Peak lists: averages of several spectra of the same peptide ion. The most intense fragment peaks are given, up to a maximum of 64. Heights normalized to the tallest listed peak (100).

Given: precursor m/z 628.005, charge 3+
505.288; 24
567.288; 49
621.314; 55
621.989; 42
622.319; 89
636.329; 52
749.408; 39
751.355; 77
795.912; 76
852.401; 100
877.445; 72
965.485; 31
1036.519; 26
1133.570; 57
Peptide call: KYTEVKPALTN[Deamidated]MVSATK (0.99)
Mods: deamidation on N11
Calculated mass: 1880.9918 Da
Intensity explained: 100%
Bonds covered: 10 of 16
Fragment matches: 505.288 y5, 567.288 y11²⁺, 621.314 b5, 621.989 prec-H2O³⁺, 622.319 prec-NH3³⁺, 636.329 y6, 749.408 b6, 751.355 y7, 795.912 y15²⁺, 852.401 y8, 877.445 y16²⁺, 965.485 y9, 1036.519 y10, 1133.570 y11

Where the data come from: The analysed material came from Zea mays. The fragmentation method was CID.